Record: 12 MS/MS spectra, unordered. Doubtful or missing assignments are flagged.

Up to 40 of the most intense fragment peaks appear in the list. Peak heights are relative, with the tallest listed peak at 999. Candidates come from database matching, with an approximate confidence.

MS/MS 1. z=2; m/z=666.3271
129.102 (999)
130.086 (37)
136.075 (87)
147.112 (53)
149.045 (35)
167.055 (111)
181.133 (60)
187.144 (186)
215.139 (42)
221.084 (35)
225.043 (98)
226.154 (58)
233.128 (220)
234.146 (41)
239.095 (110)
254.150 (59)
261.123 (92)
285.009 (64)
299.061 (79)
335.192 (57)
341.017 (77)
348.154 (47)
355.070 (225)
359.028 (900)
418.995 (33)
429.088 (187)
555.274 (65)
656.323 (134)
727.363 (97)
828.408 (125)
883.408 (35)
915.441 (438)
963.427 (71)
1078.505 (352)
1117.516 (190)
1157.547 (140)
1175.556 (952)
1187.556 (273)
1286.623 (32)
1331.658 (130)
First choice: [+57.0215]-VPYSTATGYTSK
Conf.: strong
Could also be: none
Theoretical neutral mass: 1330.6405 Da
Bond coverage: 10 of 11
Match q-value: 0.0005
Fragment assignments:
129.102 → a1
1175.556 → y11
915.441 → y9
1078.505 → y10
233.128 → int(PY-CO)
1157.547 → y11-H2O
656.323 → y6
828.408 → y8
727.363 → y7
261.123 → int(PY)
136.075 → imm. Y
555.274 → y5
254.150 → b2
226.154 → a2
335.192 → y3
147.112 → y1
348.154 → int(PYS)
234.146 → y2
130.086 → y1-NH3

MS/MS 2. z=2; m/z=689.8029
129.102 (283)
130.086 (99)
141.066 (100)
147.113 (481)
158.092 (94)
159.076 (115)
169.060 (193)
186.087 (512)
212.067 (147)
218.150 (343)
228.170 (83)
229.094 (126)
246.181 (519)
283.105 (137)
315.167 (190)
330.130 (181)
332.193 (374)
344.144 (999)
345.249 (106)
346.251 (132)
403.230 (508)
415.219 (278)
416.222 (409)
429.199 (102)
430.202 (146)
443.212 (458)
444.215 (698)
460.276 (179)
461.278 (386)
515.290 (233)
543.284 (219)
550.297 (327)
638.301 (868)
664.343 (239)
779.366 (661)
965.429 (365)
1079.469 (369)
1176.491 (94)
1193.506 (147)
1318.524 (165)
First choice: ANNNE[+57.0215]DNFANAK
Conf.: moderate
Could also be: none
Fragment assignments:
779.366 → y7
186.087 → b2
403.230 → y4
147.113 → y1
332.193 → y3
1079.469 → y9
965.429 → y8
218.150 → y2
550.297 → y5
129.102 → y1-H2O
664.343 → y6
169.060 → b2-NH3
315.167 → y3-NH3
1193.506 → y10
283.105 → b3-NH3
229.094 → int(NN)
130.086 → y1-NH3
158.092 → a2
1176.491 → y10-NH3

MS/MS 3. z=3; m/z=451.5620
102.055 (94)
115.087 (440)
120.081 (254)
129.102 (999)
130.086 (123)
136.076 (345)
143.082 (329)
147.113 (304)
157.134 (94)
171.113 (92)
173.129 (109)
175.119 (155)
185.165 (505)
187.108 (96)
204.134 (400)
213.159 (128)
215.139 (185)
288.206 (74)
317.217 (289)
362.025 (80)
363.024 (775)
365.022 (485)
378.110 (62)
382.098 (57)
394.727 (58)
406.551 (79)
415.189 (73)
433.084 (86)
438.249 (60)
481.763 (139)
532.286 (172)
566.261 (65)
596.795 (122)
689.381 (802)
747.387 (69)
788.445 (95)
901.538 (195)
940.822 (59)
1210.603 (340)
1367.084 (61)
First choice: AAM[+15.9949]TSKD[+57.0215]DSILK
Conf.: very weak
Could also be: AAM[+15.9949]TSKDD[+57.0215]SILK [very weak]
The site of the modification is ambiguous.
Fragment assignments for the leading candidate:
129.102 → y1-H2O
115.087 → a2
1210.603 → y10
143.082 → b2
147.113 → y1
532.286 → y9²⁺
481.763 → y8²⁺
130.086 → y1-NH3
596.795 → y10-H2O²⁺
747.387 → y6
438.249 → y7²⁺

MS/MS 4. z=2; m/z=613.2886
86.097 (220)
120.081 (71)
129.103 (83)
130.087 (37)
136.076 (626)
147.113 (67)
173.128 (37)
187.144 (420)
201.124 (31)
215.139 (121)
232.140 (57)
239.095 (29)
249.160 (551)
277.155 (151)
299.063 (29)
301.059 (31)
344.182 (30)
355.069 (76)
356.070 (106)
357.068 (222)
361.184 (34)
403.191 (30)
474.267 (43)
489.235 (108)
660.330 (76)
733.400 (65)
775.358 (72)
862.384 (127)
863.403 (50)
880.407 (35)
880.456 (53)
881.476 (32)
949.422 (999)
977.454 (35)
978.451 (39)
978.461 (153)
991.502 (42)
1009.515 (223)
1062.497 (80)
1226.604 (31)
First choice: YLSSDE[+57.0215]LEGR
Conf.: moderate
Could also be: none
Fragment assignments:
949.422 → y8
136.076 → imm. Y
249.160 → a2
86.097 → imm. L/I
277.155 → b2
862.384 → y7
1062.497 → y9
660.330 → y5
775.358 → y6
232.140 → y2
474.267 → y4
173.128 → int(LS-CO)
361.184 → y3
201.124 → int(LS)

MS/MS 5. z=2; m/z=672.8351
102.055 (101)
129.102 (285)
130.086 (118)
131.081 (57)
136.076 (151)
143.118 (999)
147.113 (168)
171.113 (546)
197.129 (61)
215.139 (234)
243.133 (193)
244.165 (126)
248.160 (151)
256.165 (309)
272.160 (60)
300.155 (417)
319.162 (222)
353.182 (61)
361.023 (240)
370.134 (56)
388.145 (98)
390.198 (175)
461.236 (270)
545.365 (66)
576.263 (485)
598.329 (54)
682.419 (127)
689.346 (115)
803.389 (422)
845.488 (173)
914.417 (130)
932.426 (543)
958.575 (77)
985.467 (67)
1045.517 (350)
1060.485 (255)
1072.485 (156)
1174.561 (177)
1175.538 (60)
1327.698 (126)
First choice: GIELENIDAAD[+57.0215]K
Conf.: strong
Could also be: none
Theoretical neutral mass: 1343.6569 Da
Bond coverage: 10 of 11
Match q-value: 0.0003
Fragment assignments:
143.118 → a2
171.113 → b2
932.426 → y8
576.263 → y5
803.389 → y7
300.155 → b3
1045.517 → y9
129.102 → y1-H2O
461.236 → y4
215.139 → int(IE-CO)
319.162 → y2
243.133 → int(IE)
1174.561 → y10
390.198 → y3
147.113 → y1
914.417 → y8-H2O
130.086 → y1-NH3
689.346 → y6
102.055 → imm. E
272.160 → a3

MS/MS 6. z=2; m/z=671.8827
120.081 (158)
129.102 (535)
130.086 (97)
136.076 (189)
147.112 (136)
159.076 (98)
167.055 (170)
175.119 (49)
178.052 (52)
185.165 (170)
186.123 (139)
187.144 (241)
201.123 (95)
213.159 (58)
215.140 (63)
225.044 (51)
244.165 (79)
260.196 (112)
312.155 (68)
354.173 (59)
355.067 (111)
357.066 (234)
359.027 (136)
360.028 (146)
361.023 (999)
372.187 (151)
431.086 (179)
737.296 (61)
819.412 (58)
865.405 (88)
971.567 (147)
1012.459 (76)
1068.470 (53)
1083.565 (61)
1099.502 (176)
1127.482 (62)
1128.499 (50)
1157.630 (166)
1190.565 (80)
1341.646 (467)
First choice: GKE[+57.0215]LEAGDLILK
Conf.: weak
Could also be: none
Fragment assignments:
129.102 → y1-H2O
1157.630 → y10
372.187 → b3
971.567 → y9
186.123 → b2
147.112 → y1
260.196 → y2
130.086 → y1-NH3
1083.565 → b10
354.173 → b3-H2O

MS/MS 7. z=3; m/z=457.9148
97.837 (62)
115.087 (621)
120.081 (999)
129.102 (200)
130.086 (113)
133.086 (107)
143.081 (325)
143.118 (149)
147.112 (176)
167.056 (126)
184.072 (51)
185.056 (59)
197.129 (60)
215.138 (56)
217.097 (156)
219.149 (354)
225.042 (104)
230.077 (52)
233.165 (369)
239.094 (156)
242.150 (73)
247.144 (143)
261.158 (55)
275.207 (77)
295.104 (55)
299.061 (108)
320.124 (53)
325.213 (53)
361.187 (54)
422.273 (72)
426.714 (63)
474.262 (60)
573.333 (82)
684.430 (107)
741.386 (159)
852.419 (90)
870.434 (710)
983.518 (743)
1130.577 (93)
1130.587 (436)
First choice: AAVFLED[+57.0215]FFKK
Conf.: moderate
Could also be: none
Fragment assignments:
120.081 → imm. F
983.518 → y7
870.434 → y6
115.087 → a2
1130.587 → y8
233.165 → int(FL-CO)
219.149 → int(VF-CO)
143.081 → b2
129.102 → y1-H2O
147.112 → y1
741.386 → y5
247.144 → int(VF)
130.086 → y1-NH3
852.419 → y6-H2O
275.207 → y2
242.150 → b3
422.273 → y3
426.714 → y6-H2O²⁺
261.158 → int(FL)
320.124 → int(D[+57.0215]F)

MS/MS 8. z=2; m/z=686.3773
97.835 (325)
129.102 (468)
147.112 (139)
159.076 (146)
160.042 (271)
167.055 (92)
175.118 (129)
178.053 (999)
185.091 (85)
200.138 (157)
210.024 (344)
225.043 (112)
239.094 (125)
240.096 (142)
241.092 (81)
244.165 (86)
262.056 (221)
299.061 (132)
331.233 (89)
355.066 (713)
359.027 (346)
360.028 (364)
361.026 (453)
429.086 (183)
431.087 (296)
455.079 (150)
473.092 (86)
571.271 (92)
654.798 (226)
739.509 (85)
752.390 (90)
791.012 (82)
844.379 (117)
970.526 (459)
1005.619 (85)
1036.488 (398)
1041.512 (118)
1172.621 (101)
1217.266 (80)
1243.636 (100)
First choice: KATTPEVAAD[+57.0215]LAK
Conf.: very weak
Could also be: KATTPE[+57.0215]VAADLAK [very weak]
The site of the modification is ambiguous.
Fragment assignments for the leading candidate:
129.102 → y1-H2O
970.526 → y9
200.138 → b2
147.112 → y1
1041.512 → b10
1172.621 → y11
1243.636 → y12
331.233 → y3

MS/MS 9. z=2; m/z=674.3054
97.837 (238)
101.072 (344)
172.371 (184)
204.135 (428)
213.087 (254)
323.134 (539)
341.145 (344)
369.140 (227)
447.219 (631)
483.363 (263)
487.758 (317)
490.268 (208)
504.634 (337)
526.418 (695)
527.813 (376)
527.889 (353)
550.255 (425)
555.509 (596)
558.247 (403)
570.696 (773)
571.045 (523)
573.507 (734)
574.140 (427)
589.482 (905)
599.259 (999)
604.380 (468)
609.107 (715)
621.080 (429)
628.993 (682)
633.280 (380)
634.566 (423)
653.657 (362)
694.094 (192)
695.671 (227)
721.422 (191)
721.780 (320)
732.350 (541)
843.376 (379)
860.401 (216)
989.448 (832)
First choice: ETQEQVE[+57.0215]NEGK
Conf.: moderate
Could also be: none
Fragment assignments:
989.448 → y8
447.219 → y4
732.350 → y6
204.135 → y2
550.255 → y9-H2O²⁺
633.280 → y5
843.376 → y7-NH3
101.072 → imm. Q
341.145 → b3-H2O
213.087 → b2-H2O
860.401 → y7

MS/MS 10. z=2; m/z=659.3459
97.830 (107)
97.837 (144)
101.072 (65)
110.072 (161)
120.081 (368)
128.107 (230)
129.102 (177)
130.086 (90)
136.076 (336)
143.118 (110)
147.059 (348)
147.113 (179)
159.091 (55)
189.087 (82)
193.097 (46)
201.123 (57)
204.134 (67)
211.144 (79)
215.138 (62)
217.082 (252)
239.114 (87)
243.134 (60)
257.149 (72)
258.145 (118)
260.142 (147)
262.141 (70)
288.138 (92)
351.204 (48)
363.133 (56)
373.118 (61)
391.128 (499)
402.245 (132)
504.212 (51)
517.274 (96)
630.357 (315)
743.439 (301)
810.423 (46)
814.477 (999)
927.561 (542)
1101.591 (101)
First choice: not identified

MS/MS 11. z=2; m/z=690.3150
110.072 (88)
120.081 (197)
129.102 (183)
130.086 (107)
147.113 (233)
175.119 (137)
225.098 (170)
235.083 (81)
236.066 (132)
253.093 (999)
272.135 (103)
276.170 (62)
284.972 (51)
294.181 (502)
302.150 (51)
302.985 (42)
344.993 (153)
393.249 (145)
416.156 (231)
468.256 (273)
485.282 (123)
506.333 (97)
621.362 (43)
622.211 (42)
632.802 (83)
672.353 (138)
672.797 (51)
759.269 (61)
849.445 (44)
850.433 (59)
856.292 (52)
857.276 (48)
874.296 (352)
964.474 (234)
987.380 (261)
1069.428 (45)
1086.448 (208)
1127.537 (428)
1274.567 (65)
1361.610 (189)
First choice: DHYNNN[+0.9840]DIVFK
Conf.: weak
Could also be: DHYN[+0.9840]NNDIVFK [very weak]; DHYNN[+0.9840]NDIVFK [very weak]
The site of the modification is ambiguous.
Fragment assignments for the leading candidate:
253.093 → b2
294.181 → y2
1127.537 → y9
874.296 → b7
987.380 → b8
964.474 → y8
147.113 → y1
416.156 → b3
1086.448 → b9
120.081 → imm. F
129.102 → y1-H2O
225.098 → a2
393.249 → y3
130.086 → y1-NH3
506.333 → y4
110.072 → imm. H
632.802 → y10²⁺
235.083 → b2-H2O
276.170 → y2-H2O
759.269 → b6
850.433 → y7
856.292 → b7-H2O
857.276 → b7-NH3
1069.428 → b9-NH3
621.362 → y5

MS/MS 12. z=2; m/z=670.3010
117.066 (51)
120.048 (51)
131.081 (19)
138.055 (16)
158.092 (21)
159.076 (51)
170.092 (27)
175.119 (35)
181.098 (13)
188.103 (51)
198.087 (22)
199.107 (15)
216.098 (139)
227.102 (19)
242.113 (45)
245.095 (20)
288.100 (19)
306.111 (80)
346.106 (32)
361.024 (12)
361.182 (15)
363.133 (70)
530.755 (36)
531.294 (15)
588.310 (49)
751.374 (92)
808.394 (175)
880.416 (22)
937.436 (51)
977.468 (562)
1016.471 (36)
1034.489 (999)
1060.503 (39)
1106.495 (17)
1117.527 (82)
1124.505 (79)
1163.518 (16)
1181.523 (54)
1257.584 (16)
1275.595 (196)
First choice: no confident match

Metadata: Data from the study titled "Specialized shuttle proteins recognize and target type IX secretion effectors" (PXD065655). Sample: Flavobacterium johnsoniae. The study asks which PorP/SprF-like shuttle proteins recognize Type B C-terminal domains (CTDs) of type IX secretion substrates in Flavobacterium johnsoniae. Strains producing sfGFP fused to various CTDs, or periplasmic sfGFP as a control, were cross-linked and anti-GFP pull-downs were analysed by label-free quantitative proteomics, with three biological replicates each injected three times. For digestion, trypsin was used. Source instrument: Q Exactive Plus. Note that fragments of known charge are reported as if singly charged.